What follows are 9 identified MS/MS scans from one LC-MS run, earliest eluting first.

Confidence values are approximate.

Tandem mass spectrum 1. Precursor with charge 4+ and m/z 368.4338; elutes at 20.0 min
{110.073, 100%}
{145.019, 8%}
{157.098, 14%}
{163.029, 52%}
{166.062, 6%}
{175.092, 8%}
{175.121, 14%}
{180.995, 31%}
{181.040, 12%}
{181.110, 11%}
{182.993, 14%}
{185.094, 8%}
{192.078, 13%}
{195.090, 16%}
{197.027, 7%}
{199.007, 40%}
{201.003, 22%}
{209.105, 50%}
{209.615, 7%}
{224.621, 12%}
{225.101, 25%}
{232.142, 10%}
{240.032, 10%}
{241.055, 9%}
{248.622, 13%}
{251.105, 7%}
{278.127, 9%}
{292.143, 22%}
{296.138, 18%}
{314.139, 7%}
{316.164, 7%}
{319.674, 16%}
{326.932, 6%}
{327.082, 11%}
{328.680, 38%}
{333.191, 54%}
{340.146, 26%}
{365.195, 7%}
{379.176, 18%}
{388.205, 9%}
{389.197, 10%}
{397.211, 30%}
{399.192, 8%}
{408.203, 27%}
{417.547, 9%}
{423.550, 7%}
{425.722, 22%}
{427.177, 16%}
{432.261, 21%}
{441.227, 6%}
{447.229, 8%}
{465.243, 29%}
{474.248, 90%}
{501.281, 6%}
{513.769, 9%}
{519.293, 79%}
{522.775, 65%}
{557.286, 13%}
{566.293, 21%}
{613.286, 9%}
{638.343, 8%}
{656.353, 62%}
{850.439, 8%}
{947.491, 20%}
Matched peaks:
* 175.12 = y1 +R
* 232.14 = y2 +G
* 333.19 = y3 +T
* 432.26 = y4 +V
* 519.29 = y5 +S
* 656.35 = y6 +H
* 328.68 = y6++
* 397.21 = y7++ +H
* 850.44 = y8 +G
* 425.72 = y8++
* 947.49 = y9 +P
* 474.25 = y9++
* 522.78 = y10++ +P
* 566.29 = y11++ +S
* 423.55 = y12+++ +H
* 447.23 = y13+++ +A
* 340.15 = b3 +MAH
* 427.18 = b4 +S
* 316.16 = y3-NH3
* 501.28 = y5-H2O
* 638.34 = y6-H2O
* 319.67 = y6-H2O++
* 388.21 = y7-H2O++
* 465.24 = y9-H2O++
* 513.77 = y10-H2O++
* 557.29 = y11-H2O++
* 175.09 = a2
* 157.10 = int SP-CO
* 181.11 = int AH-CO
* 185.09 = int SP
* 195.09 = int GH
* 209.11 = int AH
* 225.10 = int HS
* 278.13 = int AHS-H2O
* 292.14 = int PGH
* 296.14 = int AHS
* 389.20 = int PPGH
* 613.29 = int PPGHHS
* 110.07 = immonium H
Top hit: MAHSPPGHHSVTGR
Certainty: confident, 99%
Lower-ranked matches: none close
Intensity explained: 73%
Bond coverage: 13 of 13
Protein: Poly [ADP-ribose] polymerase tankyrase-2 (TNKS2, Q9H2K2)

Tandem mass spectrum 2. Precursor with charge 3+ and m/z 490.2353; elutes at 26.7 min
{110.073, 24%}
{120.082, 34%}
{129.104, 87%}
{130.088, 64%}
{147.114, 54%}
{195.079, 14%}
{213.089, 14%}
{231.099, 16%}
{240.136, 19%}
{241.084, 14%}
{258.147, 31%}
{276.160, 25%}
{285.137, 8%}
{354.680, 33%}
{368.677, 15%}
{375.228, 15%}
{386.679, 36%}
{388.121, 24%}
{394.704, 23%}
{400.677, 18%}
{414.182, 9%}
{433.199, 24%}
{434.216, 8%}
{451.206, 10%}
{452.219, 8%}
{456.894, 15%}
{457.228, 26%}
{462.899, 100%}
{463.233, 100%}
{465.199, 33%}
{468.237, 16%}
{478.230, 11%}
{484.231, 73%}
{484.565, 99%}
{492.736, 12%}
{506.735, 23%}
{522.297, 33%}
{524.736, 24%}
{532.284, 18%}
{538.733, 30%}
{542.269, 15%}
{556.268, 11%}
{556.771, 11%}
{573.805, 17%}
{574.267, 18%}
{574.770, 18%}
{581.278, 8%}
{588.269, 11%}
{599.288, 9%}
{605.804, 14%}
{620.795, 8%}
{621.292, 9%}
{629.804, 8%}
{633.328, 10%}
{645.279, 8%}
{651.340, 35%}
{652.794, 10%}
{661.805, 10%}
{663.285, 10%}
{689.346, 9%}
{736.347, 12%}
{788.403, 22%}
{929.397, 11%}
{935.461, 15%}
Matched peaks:
* 147.11 = y1 +K
* 276.16 = y2 +E
* 375.23 = y3 +V
* 522.30 = y4 +F
* 651.34 = y5 +E
* 788.40 = y6 +H
* 394.70 = y6++
* 935.46 = y7 +F
* 468.24 = y7++
* 532.28 = y8++ +K
* 605.80 = y9++ +M(+15.99)
* 129.10 = y1-H2O
* 130.09 = y1-NH3
* 258.15 = y2-H2O
* 633.33 = y5-H2O
* 573.81 = y9-CH4SO++
* 661.81 = y10-NH3++
* 241.08 = b2-H2O
* 388.12 = b3-H2O
* 663.29 = b5-H2O
* 400.68 = b6-H2O++
* 929.40 = b7-H2O
* 465.20 = b7-H2O++
* 538.73 = b8-H2O++
* 588.27 = b9-H2O++
* 652.79 = b10-H2O++
* 231.10 = a2
* 484.23 = precursor-H2O+++
* 484.57 = precursor-NH3+++
* 285.14 = int FH
* 414.18 = int FHE
* 110.07 = immonium H
* 120.08 = immonium F
Top hit: EEM(+15.99)KFHEFVEK
Certainty: confident, 99%
Lower-ranked matches: none close
Intensity explained: 59%
Bond coverage: 9 of 10
Protein: Hypoxia-inducible factor 1-alpha inhibitor (HIF1AN, Q9NWT6)

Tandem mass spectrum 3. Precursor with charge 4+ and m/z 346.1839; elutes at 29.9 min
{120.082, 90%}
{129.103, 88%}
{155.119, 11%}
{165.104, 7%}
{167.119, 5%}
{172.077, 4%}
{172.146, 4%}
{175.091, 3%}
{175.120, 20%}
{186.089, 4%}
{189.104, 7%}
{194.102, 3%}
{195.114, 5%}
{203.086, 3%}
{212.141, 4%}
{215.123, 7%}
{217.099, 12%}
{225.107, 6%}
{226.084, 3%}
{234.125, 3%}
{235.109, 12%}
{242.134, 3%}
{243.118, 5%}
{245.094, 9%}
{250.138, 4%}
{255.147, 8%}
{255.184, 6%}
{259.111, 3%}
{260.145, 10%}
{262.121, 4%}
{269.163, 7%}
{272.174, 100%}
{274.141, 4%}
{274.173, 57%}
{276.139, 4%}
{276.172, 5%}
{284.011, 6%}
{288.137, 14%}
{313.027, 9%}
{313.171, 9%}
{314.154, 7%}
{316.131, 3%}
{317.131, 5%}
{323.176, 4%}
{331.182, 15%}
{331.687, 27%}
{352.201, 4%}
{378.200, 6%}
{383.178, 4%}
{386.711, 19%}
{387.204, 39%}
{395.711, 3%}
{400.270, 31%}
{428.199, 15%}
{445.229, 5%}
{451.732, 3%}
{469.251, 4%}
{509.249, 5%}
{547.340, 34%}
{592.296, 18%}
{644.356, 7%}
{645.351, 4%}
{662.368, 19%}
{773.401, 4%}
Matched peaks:
* 175.12 = y1 +R
* 272.17 = y2 +P
* 400.27 = y3 +K
* 547.34 = y4 +F
* 274.17 = y4++
* 662.37 = y5 +N(+0.98)
* 331.69 = y5++
* 469.25 = y7++ +FQ
* 313.17 = y7+++
* 260.15 = b2 +KM
* 331.18 = b3 +A
* 445.23 = b4 +N
* 592.30 = b5 +F
* 255.15 = y2-NH3
* 323.18 = y5-NH3++
* 773.40 = y6-NH3
* 387.20 = y6-NH3++
* 242.13 = b2-H2O
* 243.12 = b2-NH3
* 314.15 = b3-NH3
* 428.20 = b4-NH3
* 288.14 = b5-NH3++
* 175.09 = int MA-CO
* 186.09 = int AN
* 203.09 = int MA
* 234.13 = int NF-CO
* 262.12 = int NF
* 276.14 = int FQ
* 276.17 = int FK
* 317.13 = int MAN
* 120.08 = immonium F
Top hit: KMANFQN(+0.98)FKPR
Certainty: confident, 99%
Lower-ranked matches: none close
Intensity explained: 67%
Bond coverage: 9 of 10
Protein: Hypoxia-inducible factor 1-alpha inhibitor (HIF1AN, Q9NWT6)

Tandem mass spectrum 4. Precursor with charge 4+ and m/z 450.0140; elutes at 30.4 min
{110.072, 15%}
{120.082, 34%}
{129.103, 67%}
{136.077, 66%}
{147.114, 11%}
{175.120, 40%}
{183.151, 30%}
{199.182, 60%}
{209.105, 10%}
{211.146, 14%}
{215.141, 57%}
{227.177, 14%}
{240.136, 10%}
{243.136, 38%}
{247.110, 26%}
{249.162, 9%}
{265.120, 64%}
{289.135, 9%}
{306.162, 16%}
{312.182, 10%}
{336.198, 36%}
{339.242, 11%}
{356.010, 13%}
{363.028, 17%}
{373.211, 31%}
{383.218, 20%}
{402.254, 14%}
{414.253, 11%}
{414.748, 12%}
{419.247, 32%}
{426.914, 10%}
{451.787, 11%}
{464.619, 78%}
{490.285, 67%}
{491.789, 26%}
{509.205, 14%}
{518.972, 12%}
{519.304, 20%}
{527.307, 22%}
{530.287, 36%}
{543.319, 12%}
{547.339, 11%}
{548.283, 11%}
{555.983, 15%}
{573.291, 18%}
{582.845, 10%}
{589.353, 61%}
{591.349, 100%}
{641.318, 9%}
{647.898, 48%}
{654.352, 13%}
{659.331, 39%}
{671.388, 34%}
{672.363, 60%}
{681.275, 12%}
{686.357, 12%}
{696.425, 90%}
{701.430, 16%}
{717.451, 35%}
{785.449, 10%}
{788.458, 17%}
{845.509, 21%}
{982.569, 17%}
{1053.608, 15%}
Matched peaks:
* 175.12 = y1 +R
* 306.16 = y2 +M
* 419.25 = y3 +I
* 490.29 = y4 +A
* 589.35 = y5 +V
* 717.45 = y6 +K
* 845.51 = y7 +Q
* 982.57 = y8 +H
* 491.79 = y8++
* 1053.61 = y9 +A
* 527.31 = y9++
* 591.35 = y10++ +K
* 647.90 = y11++ +L
* 696.43 = y12++ +P
* 464.62 = y12+++
* 518.97 = y13+++ +Y
* 243.14 = b2 +IE
* 289.14 = y2-NH3
* 414.75 = y7-NH3++
* 582.85 = y10-NH3++
* 215.14 = a2
* 183.15 = int PL-CO
* 209.11 = int AH
* 211.15 = int PL
* 339.24 = int PLK
* 547.34 = int PLKAH
* 110.07 = immonium H
* 136.08 = immonium Y
* 519.30 = y13+++ M+1
Top hit: IEYPLKAHQKVAIMR
Certainty: confident, 99%
Lower-ranked matches: none close
Intensity explained: 55%
Bond coverage: 13 of 14
Protein: Hypoxia-inducible factor 1-alpha inhibitor (HIF1AN, Q9NWT6)

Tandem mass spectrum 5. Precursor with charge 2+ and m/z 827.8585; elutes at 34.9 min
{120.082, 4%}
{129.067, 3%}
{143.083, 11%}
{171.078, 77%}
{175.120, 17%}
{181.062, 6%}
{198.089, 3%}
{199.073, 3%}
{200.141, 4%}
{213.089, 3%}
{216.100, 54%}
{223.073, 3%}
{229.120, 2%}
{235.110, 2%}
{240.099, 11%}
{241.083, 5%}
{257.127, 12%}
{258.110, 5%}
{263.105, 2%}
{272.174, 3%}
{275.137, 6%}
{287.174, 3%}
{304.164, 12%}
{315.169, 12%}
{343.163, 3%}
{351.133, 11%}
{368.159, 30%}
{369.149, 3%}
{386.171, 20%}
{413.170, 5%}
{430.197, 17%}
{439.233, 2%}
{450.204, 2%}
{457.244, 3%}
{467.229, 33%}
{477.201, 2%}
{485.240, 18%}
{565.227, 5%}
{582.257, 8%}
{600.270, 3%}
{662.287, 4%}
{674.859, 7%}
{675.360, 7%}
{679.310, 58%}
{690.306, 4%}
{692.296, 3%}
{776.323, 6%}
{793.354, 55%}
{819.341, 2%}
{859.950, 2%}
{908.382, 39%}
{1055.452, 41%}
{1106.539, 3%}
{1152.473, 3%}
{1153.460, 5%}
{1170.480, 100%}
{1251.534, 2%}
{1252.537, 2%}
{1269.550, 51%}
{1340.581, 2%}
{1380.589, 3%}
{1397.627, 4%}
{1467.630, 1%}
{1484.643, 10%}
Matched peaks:
* 175.12 = y1 +R
* 304.16 = y2 +E
* 467.23 = y3 +Y
* 582.26 = y4 +D
* 679.31 = y5 +P
* 793.35 = y6 +N
* 908.38 = y7 +D
* 1055.45 = y8 +F
* 1170.48 = y9 +D
* 1269.55 = y10 +V
* 1484.64 = y12 +SQ
* 171.08 = b1 +(+42.01)-Q
* 258.11 = b2 +S
* 386.17 = b3 +Q
* 485.24 = b4 +V
* 600.27 = b5 +D
* 450.20 = y3-NH3
* 565.23 = y4-NH3
* 662.29 = y5-NH3
* 776.32 = y6-NH3
* 1152.47 = y9-H2O
* 1153.46 = y9-NH3
* 1251.53 = y10-H2O
* 1380.59 = y11-NH3
* 690.31 = y11-H2O++
* 240.10 = b2-H2O
* 241.08 = b2-NH3
* 368.16 = b3-H2O
* 143.08 = a1
* 457.24 = a4
* 819.34 = precursor-NH3++
* 198.09 = int SQ-H2O
* 213.09 = int PD
* 216.10 = int SQ
* 235.11 = int DF-CO
* 263.11 = int DF
* 315.17 = int SQV
* 343.16 = int QVD
* 430.20 = int SQVD
* 477.20 = int VDFD
* 120.08 = immonium F
* 1252.54 = y10-H2O M+1
Top hit: (+42.01)-QSQVDFDNPDYER
Certainty: confident, 99%
Lower-ranked matches: none close
Intensity explained: 89%
Bond coverage: 12 of 12
Protein: Hypoxia-inducible factor 1-alpha inhibitor (HIF1AN, Q9NWT6)

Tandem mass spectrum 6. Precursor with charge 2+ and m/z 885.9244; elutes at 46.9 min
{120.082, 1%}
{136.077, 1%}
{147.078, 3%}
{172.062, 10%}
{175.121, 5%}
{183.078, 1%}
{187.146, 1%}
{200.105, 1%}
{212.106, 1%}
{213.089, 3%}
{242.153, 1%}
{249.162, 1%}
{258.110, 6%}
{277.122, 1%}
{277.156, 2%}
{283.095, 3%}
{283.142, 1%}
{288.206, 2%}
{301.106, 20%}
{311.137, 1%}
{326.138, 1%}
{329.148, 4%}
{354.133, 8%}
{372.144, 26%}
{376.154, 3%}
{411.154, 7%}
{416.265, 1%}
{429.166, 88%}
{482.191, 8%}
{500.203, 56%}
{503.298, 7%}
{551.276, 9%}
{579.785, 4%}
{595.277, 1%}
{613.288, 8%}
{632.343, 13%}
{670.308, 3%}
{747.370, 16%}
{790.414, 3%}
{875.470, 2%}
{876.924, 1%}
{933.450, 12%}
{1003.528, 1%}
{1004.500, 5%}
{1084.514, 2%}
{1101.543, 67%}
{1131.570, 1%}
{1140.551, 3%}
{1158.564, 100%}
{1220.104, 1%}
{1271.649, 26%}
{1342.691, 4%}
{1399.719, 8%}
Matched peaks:
* 175.12 = y1 +R
* 288.21 = y2 +L
* 416.27 = y3 +Q
* 503.30 = y4 +S
* 632.34 = y5 +E
* 747.37 = y6 +D
* 933.45 = y7 +W
* 1101.54 = y9 +PA
* 551.28 = y9++
* 1158.56 = y10 +G
* 579.79 = y10++
* 1271.65 = y11 +L
* 1342.69 = y12 +A
* 1399.72 = y13 +G
* 172.06 = b1 +(+42.01)-E
* 301.11 = b2 +E
* 372.14 = b3 +A
* 429.17 = b4 +G
* 500.20 = b5 +A
* 613.29 = b6 +L
* 670.31 = b7 +G
* 1084.51 = y9-NH3
* 1140.55 = y10-H2O
* 283.10 = b2-H2O
* 354.13 = b3-H2O
* 411.15 = b4-H2O
* 482.19 = b5-H2O
* 595.28 = b6-H2O
* 876.92 = precursor-H2O++
* 200.11 = int AGA
* 242.15 = int QL
* 258.11 = int EAG
* 329.15 = int EAGA
Top hit: (+42.01)-EEAGALGPAWDESQLR
Certainty: confident, 99%
Lower-ranked matches: none close
Intensity explained: 94%
Bond coverage: 14 of 15
Protein: Hypoxia-inducible factor 1-alpha inhibitor (HIF1AN, Q9NWT6)

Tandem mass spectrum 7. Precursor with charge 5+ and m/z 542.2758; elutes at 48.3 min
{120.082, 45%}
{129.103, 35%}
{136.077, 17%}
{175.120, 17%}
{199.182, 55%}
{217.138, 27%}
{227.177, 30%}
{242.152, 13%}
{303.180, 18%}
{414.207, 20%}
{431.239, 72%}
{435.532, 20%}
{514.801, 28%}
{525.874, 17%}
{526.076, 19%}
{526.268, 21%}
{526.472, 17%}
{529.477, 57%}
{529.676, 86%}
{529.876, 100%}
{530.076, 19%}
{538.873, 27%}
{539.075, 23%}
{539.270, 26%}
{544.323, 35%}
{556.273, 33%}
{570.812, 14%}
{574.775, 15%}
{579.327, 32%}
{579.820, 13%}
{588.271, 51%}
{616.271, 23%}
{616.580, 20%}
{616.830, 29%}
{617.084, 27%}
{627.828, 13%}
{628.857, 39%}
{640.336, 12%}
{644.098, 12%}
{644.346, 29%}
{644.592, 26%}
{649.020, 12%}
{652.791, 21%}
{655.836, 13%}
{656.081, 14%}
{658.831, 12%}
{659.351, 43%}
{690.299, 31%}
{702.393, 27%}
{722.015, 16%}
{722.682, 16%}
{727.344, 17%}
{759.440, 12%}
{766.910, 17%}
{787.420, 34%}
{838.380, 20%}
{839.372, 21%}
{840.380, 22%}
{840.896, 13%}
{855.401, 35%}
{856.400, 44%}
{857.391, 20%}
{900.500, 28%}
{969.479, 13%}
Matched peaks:
* 175.12 = y1 +R
* 303.18 = y2 +Q
* 431.24 = y3 +Q
* 544.32 = y4 +I
* 659.35 = y5 +D
* 787.42 = y6 +Q
* 900.50 = y7 +L
* 514.80 = y8++ +K
* 579.33 = y9++ +E
* 628.86 = y10++ +V
* 702.39 = y11++ +F
* 766.91 = y12++ +E
* 649.02 = y15+++ +KFH
* 616.27 = b5
* 588.27 = b9++
* 652.79 = b10++ +E
* 435.53 = b10+++
* 840.38 = b13++ +FVE
* 722.02 = b17+++
* 414.21 = y3-NH3
* 570.81 = y9-NH3++
* 529.48 = precursor-CH4SO^5
* 538.87 = precursor-NH3^5
* 120.08 = immonium F
* 529.68 = precursor-CH4SO^5 M+1
* 529.88 = precursor-CH4SO^5 M+2
* 530.08 = precursor-CH4SO^5 M+3
* 539.08 = precursor-NH3^5 M+1
Top hit: SNREEM(+15.99)KFHEFVEKLQDIQQR
Certainty: confident, 99%
Lower-ranked matches: none close
Intensity explained: 55%
Bond coverage: 14 of 20
Protein: Hypoxia-inducible factor 1-alpha inhibitor (HIF1AN, Q9NWT6)

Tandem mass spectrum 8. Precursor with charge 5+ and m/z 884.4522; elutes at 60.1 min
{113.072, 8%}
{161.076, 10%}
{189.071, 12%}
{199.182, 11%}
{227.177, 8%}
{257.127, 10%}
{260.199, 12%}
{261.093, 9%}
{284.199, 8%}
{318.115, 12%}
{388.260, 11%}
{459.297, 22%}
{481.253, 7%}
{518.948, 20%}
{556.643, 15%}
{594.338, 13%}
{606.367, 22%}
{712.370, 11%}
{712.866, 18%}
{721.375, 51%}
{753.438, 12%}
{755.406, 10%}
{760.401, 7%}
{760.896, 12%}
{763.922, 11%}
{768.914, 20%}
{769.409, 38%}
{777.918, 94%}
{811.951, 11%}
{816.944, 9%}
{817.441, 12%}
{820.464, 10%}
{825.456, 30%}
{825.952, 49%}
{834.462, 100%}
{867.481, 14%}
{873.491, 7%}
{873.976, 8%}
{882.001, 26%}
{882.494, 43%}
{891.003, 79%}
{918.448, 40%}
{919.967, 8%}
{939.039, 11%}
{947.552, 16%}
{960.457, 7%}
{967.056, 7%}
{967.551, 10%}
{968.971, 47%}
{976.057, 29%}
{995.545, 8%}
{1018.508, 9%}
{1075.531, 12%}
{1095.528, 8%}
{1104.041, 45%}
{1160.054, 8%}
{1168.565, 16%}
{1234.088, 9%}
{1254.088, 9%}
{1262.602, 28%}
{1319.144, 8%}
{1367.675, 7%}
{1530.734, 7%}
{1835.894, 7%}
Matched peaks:
* 260.20 = y2 +IK
* 388.26 = y3 +Q
* 459.30 = y4 +A
* 606.37 = y5 +F
* 753.44 = y6 +F
* 867.48 = y7 +N
* 995.55 = y8 +Q
* 1367.68 = y11 +DEQ
* 1530.73 = y12 +Y
* 1835.89 = y15 +PAH
* 918.45 = y15++
* 968.97 = y16++ +T
* 1018.51 = y17++ +V
* 1075.53 = y18++ +N
* 1104.04 = y19++ +G
* 1168.57 = y20++ +E
* 1234.09 = y21++ +M
* 1262.60 = y22++ +G
* 1319.14 = y23++ +I
* 257.13 = b2 +QQ
* 721.38 = b13++
* 481.25 = b13+++
* 777.92 = b14++ +L
* 518.95 = b14+++
* 834.46 = b15++ +L
* 556.64 = b15+++
* 891.00 = b16++ +L
* 594.34 = b16+++
* 947.55 = b17++ +I
* 976.06 = b18++ +G
* 960.46 = y16-NH3++
* 1095.53 = y19-NH3++
* 1160.05 = y20-NH3++
* 1254.09 = y22-NH3++
* 712.37 = b13-H2O++
* 712.87 = b13-NH3++
* 768.91 = b14-H2O++
* 769.41 = b14-NH3++
* 825.46 = b15-H2O++
* 825.95 = b15-NH3++
* 882.00 = b16-H2O++
* 882.49 = b16-NH3++
* 939.04 = b17-NH3++
* 967.06 = b18-H2O++
* 967.55 = b18-NH3++
* 161.08 = int GM-CO
* 189.07 = int GM
* 199.18 = int LL-CO
* 227.18 = int LL
* 261.09 = int ME
* 284.20 = int LIG
* 318.12 = int GME
Top hit: QQGKRGWGQLTSNLLLIGMEGNVTPAHYDEQQNFFAQIK via the M+1 peak
Certainty: probable, 90%
Lower-ranked matches: none close
Intensity explained: 91%
Bond coverage: 22 of 38
Protein: Hypoxia-inducible factor 1-alpha inhibitor (HIF1AN, Q9NWT6)

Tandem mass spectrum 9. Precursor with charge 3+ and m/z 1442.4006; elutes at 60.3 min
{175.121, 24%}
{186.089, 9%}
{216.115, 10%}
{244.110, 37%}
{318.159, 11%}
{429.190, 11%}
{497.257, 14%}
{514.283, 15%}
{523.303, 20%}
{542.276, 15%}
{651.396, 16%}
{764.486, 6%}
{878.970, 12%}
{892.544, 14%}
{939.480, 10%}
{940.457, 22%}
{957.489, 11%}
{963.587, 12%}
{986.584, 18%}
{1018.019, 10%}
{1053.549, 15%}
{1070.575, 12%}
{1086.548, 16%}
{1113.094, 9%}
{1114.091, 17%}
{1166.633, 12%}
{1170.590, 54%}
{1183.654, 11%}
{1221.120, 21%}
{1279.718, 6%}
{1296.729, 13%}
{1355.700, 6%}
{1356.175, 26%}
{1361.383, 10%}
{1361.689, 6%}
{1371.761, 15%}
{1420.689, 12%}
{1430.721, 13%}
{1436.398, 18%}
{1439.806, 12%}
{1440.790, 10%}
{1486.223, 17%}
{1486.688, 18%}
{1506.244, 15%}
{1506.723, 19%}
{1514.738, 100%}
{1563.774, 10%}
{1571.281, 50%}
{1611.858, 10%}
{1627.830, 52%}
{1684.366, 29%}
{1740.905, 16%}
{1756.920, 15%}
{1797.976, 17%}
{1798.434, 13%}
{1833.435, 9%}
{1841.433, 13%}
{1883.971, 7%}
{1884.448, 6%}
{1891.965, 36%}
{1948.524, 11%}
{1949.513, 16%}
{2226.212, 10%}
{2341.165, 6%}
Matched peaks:
* 175.12 = y1 +R
* 523.30 = y4 +GYK
* 651.40 = y5 +K
* 764.49 = y6 +I
* 892.54 = y7 +Q
* 963.59 = y8 +A
* 1371.76 = y11 +NFF
* 1756.92 = y14 +EQQ
* 878.97 = y14++
* 1018.02 = y16++ +YD
* 1086.55 = y17++ +H
* 1170.59 = y19++ +PA
* 1221.12 = y20++ +T
* 1356.18 = y23++ +GNV
* 1420.69 = y24++ +E
* 1486.22 = y25++ +M
* 1514.74 = y26++ +G
* 1571.28 = y27++ +I
* 1627.83 = y28++ +L
* 1684.37 = y29++ +L
* 1740.91 = y30++ +L
* 1841.43 = y32++ +SN
* 1891.97 = y33++ +T
* 1948.52 = y34++ +L
* 244.11 = b2 +GW
* 429.19 = b4 +GQ
* 542.28 = b5 +L
* 957.49 = b9
* 1070.58 = b10 +L
* 1183.65 = b11 +L
* 1296.73 = b12 +I
* 1883.97 = b18
* 1506.24 = y26-NH3++
* 939.48 = b9-H2O
* 940.46 = b9-NH3
* 1053.55 = b10-NH3
* 1166.63 = b11-NH3
* 1279.72 = b12-NH3
* 216.12 = a2
* 514.28 = a5
* 1436.40 = precursor-NH3+++
* 186.09 = int GQ
Top hit: GWGQLTSNLLLIGMEGNVTPAHYDEQQNFFAQIKGYKR via the M+1 peak
Certainty: probable, 90%
Lower-ranked matches: none close
Intensity explained: 77%
Bond coverage: 24 of 37
Protein: Hypoxia-inducible factor 1-alpha inhibitor (HIF1AN, Q9NWT6)

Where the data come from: Sample species: Homo sapiens. Proteins were subjected to digestion with trypsin. Fragmentation technique: HCD.